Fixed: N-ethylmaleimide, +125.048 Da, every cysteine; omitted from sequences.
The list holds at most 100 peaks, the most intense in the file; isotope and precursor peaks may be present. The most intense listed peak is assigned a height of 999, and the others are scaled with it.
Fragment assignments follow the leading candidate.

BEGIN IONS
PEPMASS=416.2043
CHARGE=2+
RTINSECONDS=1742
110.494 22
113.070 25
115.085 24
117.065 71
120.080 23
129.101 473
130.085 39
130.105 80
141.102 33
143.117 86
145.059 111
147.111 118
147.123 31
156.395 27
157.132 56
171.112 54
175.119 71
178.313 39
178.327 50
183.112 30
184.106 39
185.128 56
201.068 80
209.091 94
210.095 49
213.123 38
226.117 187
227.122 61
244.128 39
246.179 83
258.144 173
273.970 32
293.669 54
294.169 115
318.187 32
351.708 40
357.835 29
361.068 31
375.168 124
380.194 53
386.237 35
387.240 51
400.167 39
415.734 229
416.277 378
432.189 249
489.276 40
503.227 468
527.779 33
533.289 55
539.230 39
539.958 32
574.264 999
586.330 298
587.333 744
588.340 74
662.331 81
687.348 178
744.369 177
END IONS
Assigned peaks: 147.111 = y1 | 375.168 = y2 | 432.189 = y3 | 503.227 = y4 | 574.264 = y5 | 687.348 = y6 | 744.369 = y7 | 145.059 = b2 | 258.144 = b3 | 129.101 = y1-H2O | 130.085 = y1-NH3 | 117.065 = a2 | 143.117 = internal GL-CO | 157.132 = internal LA-CO | 171.112 = internal GL | 185.128 = internal LA | 130.105 = y1-H2O isotope
Top candidate: SGLAAGCK (99%)
Backbone bonds with an ion: 7 of 7; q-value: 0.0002; Measured neutral mass: 830.394 Da; Order taken from the database: none

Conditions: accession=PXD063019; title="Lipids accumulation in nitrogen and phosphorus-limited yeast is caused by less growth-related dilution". Organisms in this study: Yarrowia lipolytica and Rhodotorula toruloides. Sample conditions: strain: IFO0880; material: cells; method: label-free data-dependent acquisition, Orbitrap Fusion Lumos. Proteolysis: trypsin. Fragmentation type: HCD.